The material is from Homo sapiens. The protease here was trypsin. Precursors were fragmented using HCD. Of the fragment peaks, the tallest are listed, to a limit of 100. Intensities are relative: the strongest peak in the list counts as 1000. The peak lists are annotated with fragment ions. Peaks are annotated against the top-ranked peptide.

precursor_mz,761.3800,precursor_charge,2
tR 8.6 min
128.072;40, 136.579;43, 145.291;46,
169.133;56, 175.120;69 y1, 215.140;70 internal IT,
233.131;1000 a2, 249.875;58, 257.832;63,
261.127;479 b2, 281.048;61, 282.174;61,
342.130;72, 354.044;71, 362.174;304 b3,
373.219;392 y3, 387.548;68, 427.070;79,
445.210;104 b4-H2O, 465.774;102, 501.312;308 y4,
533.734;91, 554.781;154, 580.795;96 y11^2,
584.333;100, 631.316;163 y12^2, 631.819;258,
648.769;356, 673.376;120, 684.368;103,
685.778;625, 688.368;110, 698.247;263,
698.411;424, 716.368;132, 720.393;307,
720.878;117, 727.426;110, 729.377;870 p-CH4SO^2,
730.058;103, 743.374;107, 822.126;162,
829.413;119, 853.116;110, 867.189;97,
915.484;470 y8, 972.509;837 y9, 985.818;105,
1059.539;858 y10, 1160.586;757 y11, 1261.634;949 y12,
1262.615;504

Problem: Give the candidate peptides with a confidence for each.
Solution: M(ox)ITTSGPTSEKPTR
Posterior probability: 99%

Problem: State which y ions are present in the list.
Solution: y1, y3, y4, y8, y9, y10, y11 and y12.

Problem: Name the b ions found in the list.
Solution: b2 and b3.

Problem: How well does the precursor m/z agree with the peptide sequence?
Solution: Calc. m/z 761.3825, error -3.3 ppm.

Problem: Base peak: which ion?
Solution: m/z 233.131: a2, the first 2 residues (MI), charge 1+, minus CO.